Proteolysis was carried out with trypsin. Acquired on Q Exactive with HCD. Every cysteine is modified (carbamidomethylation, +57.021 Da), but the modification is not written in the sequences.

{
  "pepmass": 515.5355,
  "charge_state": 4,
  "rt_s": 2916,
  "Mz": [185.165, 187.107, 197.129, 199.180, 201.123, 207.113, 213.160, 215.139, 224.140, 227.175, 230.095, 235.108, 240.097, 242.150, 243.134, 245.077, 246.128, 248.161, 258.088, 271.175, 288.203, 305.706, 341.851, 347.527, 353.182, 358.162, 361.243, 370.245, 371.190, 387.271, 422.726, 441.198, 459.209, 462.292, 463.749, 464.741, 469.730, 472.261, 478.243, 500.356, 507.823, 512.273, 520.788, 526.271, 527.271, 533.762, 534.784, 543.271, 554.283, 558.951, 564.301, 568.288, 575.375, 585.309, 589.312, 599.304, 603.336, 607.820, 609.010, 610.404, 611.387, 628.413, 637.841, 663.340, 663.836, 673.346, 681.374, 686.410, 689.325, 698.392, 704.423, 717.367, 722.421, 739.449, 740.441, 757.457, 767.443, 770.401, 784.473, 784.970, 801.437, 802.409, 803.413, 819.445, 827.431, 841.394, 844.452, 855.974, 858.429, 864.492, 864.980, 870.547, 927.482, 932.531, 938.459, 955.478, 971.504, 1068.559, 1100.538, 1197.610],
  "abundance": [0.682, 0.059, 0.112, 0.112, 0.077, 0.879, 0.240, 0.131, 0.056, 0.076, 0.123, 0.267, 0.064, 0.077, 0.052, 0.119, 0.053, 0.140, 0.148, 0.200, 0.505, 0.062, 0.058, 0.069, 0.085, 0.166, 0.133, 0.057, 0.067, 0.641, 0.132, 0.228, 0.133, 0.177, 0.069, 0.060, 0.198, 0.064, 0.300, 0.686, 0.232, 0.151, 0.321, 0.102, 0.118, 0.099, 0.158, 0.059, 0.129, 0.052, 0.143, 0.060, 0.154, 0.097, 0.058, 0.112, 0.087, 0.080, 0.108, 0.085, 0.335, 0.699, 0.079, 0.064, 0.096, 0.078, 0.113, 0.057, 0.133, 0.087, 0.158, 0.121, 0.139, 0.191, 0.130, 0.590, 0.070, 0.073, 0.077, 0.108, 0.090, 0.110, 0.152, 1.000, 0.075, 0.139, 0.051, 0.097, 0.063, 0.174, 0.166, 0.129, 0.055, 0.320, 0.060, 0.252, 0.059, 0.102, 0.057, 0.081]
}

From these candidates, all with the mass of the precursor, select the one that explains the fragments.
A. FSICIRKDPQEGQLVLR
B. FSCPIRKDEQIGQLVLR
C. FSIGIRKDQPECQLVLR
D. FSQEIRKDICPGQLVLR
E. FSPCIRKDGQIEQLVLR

Option E.

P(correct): 99%
Interpreted peaks: 288.20 = y2, 387.27 = y3, 500.36 = y4, 628.41 = y5, 757.46 = y6, 870.55 = y7, 784.47 = y13++, 864.49 = y14++, 609.01 = y15+++, 235.11 = b2, 271.18 = y2-NH3, 370.25 = y3-NH3, 611.39 = y5-NH3, 739.45 = y6-H2O, 855.97 = y14-NH3++, 207.11 = a2, 353.18 = internal QIE-H2O, 371.19 = internal QIE, 770.40 = internal PCIRKD, 784.97 = y13++ iso1
Probable co-eluting peptide: VLDELTLTK [z=2] - 213.16 = b2, 248.16 = y2, 361.24 = y3, 462.29 = y4, 575.38 = y5, 704.42 = y6, 819.45 = y7, 932.53 = y8